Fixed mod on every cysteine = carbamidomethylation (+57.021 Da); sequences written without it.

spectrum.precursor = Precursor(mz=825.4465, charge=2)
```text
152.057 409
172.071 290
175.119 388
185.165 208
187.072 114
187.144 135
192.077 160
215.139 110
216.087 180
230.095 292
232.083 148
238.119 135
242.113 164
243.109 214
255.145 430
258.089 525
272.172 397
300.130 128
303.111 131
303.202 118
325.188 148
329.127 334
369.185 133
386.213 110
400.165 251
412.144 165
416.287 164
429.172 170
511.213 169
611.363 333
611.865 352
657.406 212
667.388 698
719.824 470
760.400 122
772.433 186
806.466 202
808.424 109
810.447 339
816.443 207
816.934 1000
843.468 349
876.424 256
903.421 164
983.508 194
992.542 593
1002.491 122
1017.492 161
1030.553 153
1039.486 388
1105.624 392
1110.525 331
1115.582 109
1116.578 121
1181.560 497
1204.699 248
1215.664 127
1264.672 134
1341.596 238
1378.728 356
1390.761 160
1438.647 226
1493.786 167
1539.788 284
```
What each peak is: 816.934 precursor-NH3²⁺ | 667.388 y6 | 992.542 y8-NH3 | 255.145 y2-NH3 | 272.172 y2 | 1105.624 y9-NH3 | 175.119 y1 | 1378.728 b13 | 611.865 y10²⁺ M+1 | 611.363 y10²⁺ | 172.071 b2 | 1204.699 y10-NH3 | 243.109 b3 | 816.443 precursor-H2O²⁺ | 806.466 y7-NH3 | 983.508 b9 | 429.172 b5 | 511.213 b6-NH3 | 412.144 b5-NH3 | 1390.761 y12-NH3 | 1264.672 b12 | 369.185 y3-NH3 | 300.130 b4 | 187.072 int(GE) | 386.213 y3
Call: NGAGEVIWRPLANPR (0.99)
PTMs: none
Molecular formula: C73H116N24O20
Mass error: -0.8 ppm
Share of listed intensity explained: 46%
Bond coverage: 8 of 14
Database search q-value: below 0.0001
Source protein: Periplasmic glucan biosynthesis protein MdoG (mdoG, Q5LPF9)
Residues: 287-301

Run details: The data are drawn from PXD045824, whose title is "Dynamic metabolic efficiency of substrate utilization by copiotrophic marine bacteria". Species in the dataset: Alteromonas macleodii and Ruegeria pomeroyi DSS-3. The sample: strain: DSS-3; material: cells; medium: glucose + acetate. Peptides were generated by digestion with trypsin. The spectra were recorded on Orbitrap Fusion.